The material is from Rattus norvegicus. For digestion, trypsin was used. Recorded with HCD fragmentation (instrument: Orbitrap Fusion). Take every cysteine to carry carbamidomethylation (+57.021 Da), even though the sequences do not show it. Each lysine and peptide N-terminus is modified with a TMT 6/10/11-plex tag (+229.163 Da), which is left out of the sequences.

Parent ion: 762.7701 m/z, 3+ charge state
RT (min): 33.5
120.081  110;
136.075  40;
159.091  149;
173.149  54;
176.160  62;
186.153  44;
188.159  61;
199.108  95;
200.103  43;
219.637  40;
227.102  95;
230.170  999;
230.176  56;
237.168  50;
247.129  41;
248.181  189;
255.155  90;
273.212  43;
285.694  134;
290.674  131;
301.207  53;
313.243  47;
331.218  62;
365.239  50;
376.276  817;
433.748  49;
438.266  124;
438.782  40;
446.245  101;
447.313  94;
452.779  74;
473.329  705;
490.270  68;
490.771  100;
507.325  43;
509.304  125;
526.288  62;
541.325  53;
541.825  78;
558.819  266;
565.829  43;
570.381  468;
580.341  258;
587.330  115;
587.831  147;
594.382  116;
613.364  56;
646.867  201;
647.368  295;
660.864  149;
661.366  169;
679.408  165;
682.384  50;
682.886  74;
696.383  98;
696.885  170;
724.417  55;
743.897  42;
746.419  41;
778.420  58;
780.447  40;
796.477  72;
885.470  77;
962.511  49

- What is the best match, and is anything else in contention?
  TDKTPDGFAVPEPPK [high]

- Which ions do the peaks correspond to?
  y1 +K at 376.276, y2 +P at 473.329, y2²⁺ at 237.168, y3 +P at 570.381, y3²⁺ at 285.694, y5 +PE at 796.477, b1 +T at 331.218, b2 +D at 446.245, b4²⁺ +KT at 452.779, b6²⁺ +PD at 558.819, b7²⁺ +G at 587.330, b8²⁺ +F at 660.864, b9²⁺ +A at 696.383, immonium F at 120.081, whole tag at 230.170, b7²⁺+i at 587.831, b8²⁺+i at 661.366
Apparently also in the isolation window: AHAAVWNAQEAQADFAK, 3+, precursor 762.74. Ions: b2 at 438.266, y2 at 447.313, b3 at 509.304, b4 at 580.341, y3 at 594.382, b5 at 679.408, y5 at 780.447